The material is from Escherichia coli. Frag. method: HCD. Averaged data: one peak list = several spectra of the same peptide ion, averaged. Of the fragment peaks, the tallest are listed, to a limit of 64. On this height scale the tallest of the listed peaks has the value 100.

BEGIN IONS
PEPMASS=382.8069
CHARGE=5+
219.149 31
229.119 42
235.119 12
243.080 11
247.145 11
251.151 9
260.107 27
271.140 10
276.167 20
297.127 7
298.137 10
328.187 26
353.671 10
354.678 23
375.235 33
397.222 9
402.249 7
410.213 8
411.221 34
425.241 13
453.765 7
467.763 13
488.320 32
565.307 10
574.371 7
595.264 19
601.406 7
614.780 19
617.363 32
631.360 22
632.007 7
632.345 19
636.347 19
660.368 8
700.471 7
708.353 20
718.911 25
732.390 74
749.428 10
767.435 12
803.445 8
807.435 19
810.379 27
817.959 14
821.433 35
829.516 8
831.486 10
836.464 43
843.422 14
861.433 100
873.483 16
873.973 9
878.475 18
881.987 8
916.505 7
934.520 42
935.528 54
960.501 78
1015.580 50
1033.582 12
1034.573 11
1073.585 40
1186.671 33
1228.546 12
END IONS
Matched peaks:
| m/z | ion |
|---|---|
| 276.167 | y2 +TR |
| 375.235 | y3 +V |
| 488.320 | y4 +L |
| 617.363 | y5 +E |
| 732.390 | y6 +D |
| 861.433 | y7 +E |
| 960.501 | y8 +V |
| 1073.585 | y9 +I |
| 1186.671 | y10 +L |
| 718.911 | y12^2 +HI |
| 767.435 | y13^2 +P |
| 881.987 | y15^2 +QT |
| 843.422 | y7-18 |
| 873.483 | y15-17^2 |
| 297.127 | b5-18^2 |
| 353.671 | b6-18^2 |
| 410.213 | b7-18^2 |
| 229.119 | internal-VE |
| 235.119 | internal-PH |
| 251.151 | internal-HI |
| 574.371 | internal-PHILI |
| 873.973 | y15-17^2 iso1 |
Suggested sequence: M(ox)QTPHILIVEDELVTR 0.90
Calculated mass: 1908.9979 Da; Explained intensity: 45%; From protein: Aerobic respiration control protein ArcA (arcA, P0A9Q1); Residues: 1-16; Order not shown by the fragments: Q2-T3, H5-I6, T15-R16